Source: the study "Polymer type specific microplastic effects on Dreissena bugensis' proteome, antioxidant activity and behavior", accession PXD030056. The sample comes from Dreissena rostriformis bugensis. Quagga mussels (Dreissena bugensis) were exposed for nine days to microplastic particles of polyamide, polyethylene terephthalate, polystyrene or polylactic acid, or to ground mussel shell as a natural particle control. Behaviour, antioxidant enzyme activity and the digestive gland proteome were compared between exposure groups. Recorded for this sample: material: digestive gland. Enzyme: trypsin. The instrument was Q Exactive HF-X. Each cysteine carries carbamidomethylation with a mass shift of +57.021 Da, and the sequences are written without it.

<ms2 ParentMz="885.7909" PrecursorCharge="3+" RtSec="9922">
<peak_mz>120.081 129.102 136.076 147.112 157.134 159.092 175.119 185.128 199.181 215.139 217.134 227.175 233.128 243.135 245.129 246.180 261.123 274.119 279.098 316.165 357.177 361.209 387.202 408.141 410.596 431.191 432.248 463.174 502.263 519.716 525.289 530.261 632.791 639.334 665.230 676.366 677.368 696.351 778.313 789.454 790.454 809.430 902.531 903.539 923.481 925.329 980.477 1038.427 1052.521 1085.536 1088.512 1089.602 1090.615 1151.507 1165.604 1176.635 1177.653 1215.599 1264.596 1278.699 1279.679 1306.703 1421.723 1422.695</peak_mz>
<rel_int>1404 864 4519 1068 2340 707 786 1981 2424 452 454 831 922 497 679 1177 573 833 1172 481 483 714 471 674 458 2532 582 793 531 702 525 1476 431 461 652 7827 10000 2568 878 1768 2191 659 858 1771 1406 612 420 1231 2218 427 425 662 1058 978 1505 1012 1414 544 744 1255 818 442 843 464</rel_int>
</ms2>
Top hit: ILPYCDEIM[Oxidation]LLLLENLGNGGVHR
Estimated confidence: confident
Mods: oxidation on M9
Molecular formula: C117H191N31O35S2
Monoisotopic mass: 2654.3560 Da
Bond coverage: 12 of 22
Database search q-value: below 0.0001
Source protein: Importin N-terminal domain-containing protein (DPMN_172139, A0A9D4IFS8)
Protein positions: 686-708
Order not fixed by the main ion series: P3-M9, G19-H22
Annotation:
| m/z | ion |
|---|---|
| 136.076 | immonium Y |
| 175.119 | y1 |
| 199.181 | a2 |
| 227.175 | b2 |
| 357.177 | internal LEN |
| 525.289 | y5 |
| 639.334 | y6 |
| 696.351 | y7 |
| 809.430 | y8 |
| 923.481 | y9 |
| 1052.521 | y10 |
| 1151.507 | b9 |
| 1165.604 | y11 |
| 1264.596 | b10 |
| 1278.699 | y12 |